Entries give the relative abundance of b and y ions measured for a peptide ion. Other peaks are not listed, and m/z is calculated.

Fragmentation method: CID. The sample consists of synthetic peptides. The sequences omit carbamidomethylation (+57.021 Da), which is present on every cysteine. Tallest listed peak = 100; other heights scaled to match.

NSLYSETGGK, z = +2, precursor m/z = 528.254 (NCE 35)
m/z: 202.082; relInt: 13.0; annotation: b2
m/z: 261.156; relInt: 2.0; annotation: y3
m/z: 315.166; relInt: 41.0; annotation: b3
m/z: 362.203; relInt: 4.0; annotation: y4
m/z: 427.716; relInt: 3.0; annotation: y8++
m/z: 471.232; relInt: 5.0; annotation: y9++
m/z: 478.230; relInt: 14.0; annotation: b4
m/z: 491.246; relInt: 5.0; annotation: y5
m/z: 565.262; relInt: 1.0; annotation: b5
m/z: 578.278; relInt: 38.0; annotation: y6
m/z: 741.341; relInt: 100.0; annotation: y7
m/z: 795.352; relInt: 1.0; annotation: b7
m/z: 854.425; relInt: 37.0; annotation: y8
m/z: 941.457; relInt: 1.0; annotation: y9

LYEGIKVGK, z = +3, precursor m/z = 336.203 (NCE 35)
m/z: 277.155; relInt: 6.0; annotation: b2
m/z: 301.205; relInt: 5.0; annotation: y6++
m/z: 303.203; relInt: 2.0; annotation: y3
m/z: 365.727; relInt: 19.0; annotation: y7++
m/z: 447.258; relInt: 100.0; annotation: y8++
m/z: 601.403; relInt: 4.0; annotation: y6

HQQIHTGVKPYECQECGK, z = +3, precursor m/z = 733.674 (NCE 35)
m/z: 254.137; relInt: 4.1; annotation: b4++
m/z: 266.125; relInt: 8.2; annotation: b2
m/z: 364.165; relInt: 10.2; annotation: y3
m/z: 373.191; relInt: 4.1; annotation: b6++
m/z: 391.152; relInt: 4.1; annotation: y6++
m/z: 394.183; relInt: 4.1; annotation: b3
m/z: 401.701; relInt: 16.3; annotation: b7++
m/z: 451.236; relInt: 20.4; annotation: b8++
m/z: 455.673; relInt: 2.0; annotation: y7++
m/z: 493.208; relInt: 6.1; annotation: y4
m/z: 507.267; relInt: 10.2; annotation: b4
m/z: 515.283; relInt: 42.8; annotation: b9++
m/z: 537.205; relInt: 6.1; annotation: y8++
m/z: 563.809; relInt: 10.2; annotation: b10++
m/z: 585.731; relInt: 49.0; annotation: y9++
m/z: 621.266; relInt: 4.1; annotation: y5
m/z: 644.326; relInt: 24.5; annotation: b5
m/z: 645.341; relInt: 16.3; annotation: b11++
m/z: 649.779; relInt: 30.6; annotation: y10++
m/z: 699.313; relInt: 20.4; annotation: y11++
m/z: 709.862; relInt: 18.4; annotation: b12++
m/z: 727.824; relInt: 24.5; annotation: y12++
m/z: 745.374; relInt: 6.1; annotation: b6
m/z: 778.348; relInt: 22.4; annotation: y13++
m/z: 781.297; relInt: 12.2; annotation: y6
m/z: 789.878; relInt: 4.1; annotation: b13++
m/z: 802.395; relInt: 10.2; annotation: b7
m/z: 846.877; relInt: 14.3; annotation: y14++
m/z: 853.907; relInt: 8.2; annotation: b14++
m/z: 901.464; relInt: 28.6; annotation: b8
m/z: 903.419; relInt: 32.6; annotation: y15++
m/z: 910.339; relInt: 12.2; annotation: y7
m/z: 918.428; relInt: 16.3; annotation: b15++
m/z: 967.448; relInt: 63.3; annotation: y16++
m/z: 998.444; relInt: 18.4; annotation: b16++
m/z: 1026.954; relInt: 22.4; annotation: b17++
m/z: 1029.559; relInt: 18.4; annotation: b9
m/z: 1031.478; relInt: 40.8; annotation: y17++
m/z: 1073.403; relInt: 12.2; annotation: y8
m/z: 1170.455; relInt: 100.0; annotation: y9
m/z: 1298.550; relInt: 4.1; annotation: y10

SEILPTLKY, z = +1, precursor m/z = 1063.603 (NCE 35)
m/z: 310.176; relInt: 2.0; annotation: y2
m/z: 330.166; relInt: 7.0; annotation: b3
m/z: 423.260; relInt: 4.0; annotation: y3
m/z: 443.250; relInt: 11.0; annotation: b4
m/z: 524.308; relInt: 2.0; annotation: y4
m/z: 540.303; relInt: 1.0; annotation: b5
m/z: 621.361; relInt: 100.0; annotation: y5
m/z: 641.350; relInt: 24.0; annotation: b6
m/z: 734.445; relInt: 20.0; annotation: y6
m/z: 754.435; relInt: 29.0; annotation: b7
m/z: 847.529; relInt: 19.0; annotation: y7
m/z: 882.529; relInt: 35.0; annotation: b8

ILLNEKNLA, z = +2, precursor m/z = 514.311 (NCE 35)
m/z: 203.139; relInt: 3.2; annotation: y2
m/z: 227.175; relInt: 36.5; annotation: b2
m/z: 340.259; relInt: 10.8; annotation: b3
m/z: 356.224; relInt: 10.8; annotation: b6++
m/z: 401.227; relInt: 12.9; annotation: y7++
m/z: 413.245; relInt: 11.8; annotation: b7++
m/z: 445.277; relInt: 9.7; annotation: y4
m/z: 454.302; relInt: 6.5; annotation: b4
m/z: 457.769; relInt: 5.4; annotation: y8++
m/z: 469.787; relInt: 67.7; annotation: b8++
m/z: 574.320; relInt: 9.7; annotation: y5
m/z: 583.345; relInt: 18.3; annotation: b5
m/z: 688.362; relInt: 40.9; annotation: y6
m/z: 711.440; relInt: 5.4; annotation: b6
m/z: 801.446; relInt: 100.0; annotation: y7
m/z: 825.483; relInt: 35.5; annotation: b7
m/z: 914.531; relInt: 6.5; annotation: y8
m/z: 938.567; relInt: 5.4; annotation: b8

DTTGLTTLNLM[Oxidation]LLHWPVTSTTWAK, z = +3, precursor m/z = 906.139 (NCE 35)
m/z: 375.151; relInt: 1.0; annotation: b4
m/z: 488.235; relInt: 6.0; annotation: b5
m/z: 589.283; relInt: 6.0; annotation: b6
m/z: 606.325; relInt: 1.0; annotation: y5
m/z: 657.336; relInt: 18.0; annotation: y11++
m/z: 690.330; relInt: 2.0; annotation: b7
m/z: 693.357; relInt: 2.0; annotation: y6
m/z: 713.878; relInt: 4.0; annotation: y12++
m/z: 770.906; relInt: 7.0; annotation: b14++
m/z: 794.404; relInt: 4.0; annotation: y7
m/z: 803.415; relInt: 4.0; annotation: b8
m/z: 843.937; relInt: 6.0; annotation: y14++
m/z: 863.945; relInt: 2.0; annotation: b15++
m/z: 893.473; relInt: 2.0; annotation: y8
m/z: 957.501; relInt: 31.0; annotation: y16++
m/z: 962.006; relInt: 1.0; annotation: b17++
m/z: 990.525; relInt: 9.0; annotation: y9
m/z: 1012.530; relInt: 2.0; annotation: b18++
m/z: 1014.043; relInt: 13.0; annotation: y17++
m/z: 1030.542; relInt: 2.0; annotation: b10
m/z: 1056.046; relInt: 1.0; annotation: b19++
m/z: 1064.567; relInt: 41.0; annotation: y18++
m/z: 1106.570; relInt: 5.0; annotation: b20++
m/z: 1115.090; relInt: 100.0; annotation: y19++
m/z: 1171.632; relInt: 11.0; annotation: y20++
m/z: 1176.605; relInt: 2.0; annotation: y10
m/z: 1177.577; relInt: 3.0; annotation: b11
m/z: 1200.143; relInt: 25.0; annotation: y21++
m/z: 1250.667; relInt: 10.0; annotation: y22++
m/z: 1285.652; relInt: 2.0; annotation: b23++
m/z: 1403.745; relInt: 3.0; annotation: b13